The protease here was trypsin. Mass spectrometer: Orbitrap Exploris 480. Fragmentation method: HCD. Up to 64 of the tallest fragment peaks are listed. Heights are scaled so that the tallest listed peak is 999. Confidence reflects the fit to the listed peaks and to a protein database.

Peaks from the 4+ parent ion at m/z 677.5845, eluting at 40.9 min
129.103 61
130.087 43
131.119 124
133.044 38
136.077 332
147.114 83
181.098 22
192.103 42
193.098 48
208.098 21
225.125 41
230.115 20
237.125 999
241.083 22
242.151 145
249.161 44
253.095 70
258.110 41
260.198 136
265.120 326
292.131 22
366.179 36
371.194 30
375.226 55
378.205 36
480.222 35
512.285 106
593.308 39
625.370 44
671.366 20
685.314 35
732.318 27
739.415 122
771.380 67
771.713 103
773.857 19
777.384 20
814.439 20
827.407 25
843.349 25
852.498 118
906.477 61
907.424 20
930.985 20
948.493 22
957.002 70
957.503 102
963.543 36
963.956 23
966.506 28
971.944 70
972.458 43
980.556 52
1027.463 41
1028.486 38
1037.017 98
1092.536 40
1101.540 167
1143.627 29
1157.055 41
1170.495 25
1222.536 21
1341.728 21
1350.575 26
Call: TYLQEC[Carbamidomethyl]TGQREPTYQLNIHDIK (prob. 99%)
Elemental formula: C117H183N33O39S
Theoretical neutral mass: 2706.3072 Da
Matched intensity: 77%
Bond coverage: 16 of 21
Measured neutral mass: 2706.309 Da
Termini: one end was not made by the enzyme
Stretches of unproven order: T1-Y2, G8-E11, P12-T13
Matched peaks:
y(1)-H2O	129.103
y(1)-NH3	130.087
imm(C(cam))	133.044
imm(Y)	136.077
y(1)	147.114
internal QE-CO	230.115
a(2)	237.125
internal LQ	242.151
internal HD	253.095
internal QE	258.110
y(2)	260.198
b(2)	265.120
internal YQ	292.131
internal IHD	366.179
internal LQE	371.194
y(3)	375.226
b(3)	378.205
internal NIHD	480.222
y(4)	512.285
y(5)	625.370
y(11)^2	671.366
y(6)	739.415
b(13)-H2O^2	773.857
y(19)^3	777.384
y(7)	852.498
y(15)^2	906.477
y(16)-NH3^2	948.493
y(16)^2	957.002
y(16)^2 iso1	957.503
y(8)	980.556
y(17)^2	1037.017
y(18)-H2O^2	1092.536
y(18)^2	1101.540
y(9)	1143.627
y(19)-NH3^2	1157.055
y(11)	1341.728